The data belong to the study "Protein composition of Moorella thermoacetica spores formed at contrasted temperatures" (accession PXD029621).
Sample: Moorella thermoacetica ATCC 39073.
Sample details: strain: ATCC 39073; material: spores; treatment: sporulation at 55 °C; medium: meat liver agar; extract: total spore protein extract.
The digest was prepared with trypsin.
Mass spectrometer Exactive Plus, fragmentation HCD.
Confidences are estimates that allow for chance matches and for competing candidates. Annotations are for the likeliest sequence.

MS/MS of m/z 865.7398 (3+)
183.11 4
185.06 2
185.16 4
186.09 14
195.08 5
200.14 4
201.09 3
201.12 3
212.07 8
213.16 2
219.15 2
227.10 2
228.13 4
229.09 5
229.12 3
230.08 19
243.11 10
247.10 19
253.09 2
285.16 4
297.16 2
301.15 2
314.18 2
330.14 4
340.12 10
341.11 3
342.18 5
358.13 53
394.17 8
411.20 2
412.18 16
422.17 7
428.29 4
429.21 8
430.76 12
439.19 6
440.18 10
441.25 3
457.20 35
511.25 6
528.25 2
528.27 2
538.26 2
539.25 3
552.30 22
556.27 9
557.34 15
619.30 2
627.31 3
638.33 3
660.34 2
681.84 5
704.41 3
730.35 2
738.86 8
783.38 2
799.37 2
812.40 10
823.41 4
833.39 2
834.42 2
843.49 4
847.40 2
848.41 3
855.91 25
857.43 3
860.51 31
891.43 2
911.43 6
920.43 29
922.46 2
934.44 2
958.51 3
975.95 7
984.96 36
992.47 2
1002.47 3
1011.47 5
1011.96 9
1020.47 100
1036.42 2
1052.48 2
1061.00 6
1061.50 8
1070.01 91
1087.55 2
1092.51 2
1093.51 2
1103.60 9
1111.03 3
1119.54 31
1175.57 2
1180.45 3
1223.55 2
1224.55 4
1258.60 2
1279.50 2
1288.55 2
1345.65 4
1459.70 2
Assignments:
557.34	y5
860.51	y7 +FR
430.76	y7++
1103.60	y9 +QD
552.30	y9++
638.33	y11++ +GD
681.84	y12++ +S
738.86	y13++ +N
812.40	y14++ +F
855.91	y15++ +S
920.43	y16++ +E
984.96	y17++ +E
1020.47	y18++ +A
1070.01	y19++ +V
1119.54	y20++ +V
230.08	b3 +DGG
358.13	b4 +Q
457.20	b5 +V
556.27	b6 +V
627.31	b7 +A
958.51	y8-NH3
1345.65	y12-NH3
1459.70	y13-NH3
730.35	y13-NH3++
847.40	y15-NH3++
911.43	y16-H2O++
975.95	y17-H2O++
1011.47	y18-H2O++
1011.96	y18-NH3++
1061.00	y19-H2O++
1061.50	y19-NH3++
1111.03	y20-NH3++
212.07	b3-H2O
340.12	b4-H2O
341.11	b4-NH3
439.19	b5-H2O
440.18	b5-NH3
538.26	b6-H2O
539.25	b6-NH3
429.21	a5
186.09	int GQ
200.14	int QV-CO
201.09	int AE
228.13	int QV
243.11	int GGQ
285.16	int GQV
342.18	int GGQV
What it could be:
- DGGQVVAEESFNSGDQDFRPALTR - 99%
Modifications: none | Molecular formula: C109H167N33O41 | Monoisotopic mass: 2594.1997 Da | Error: -0.8 ppm | Intensity explained: 79% | Backbone bonds with an ion: 14 of 23 | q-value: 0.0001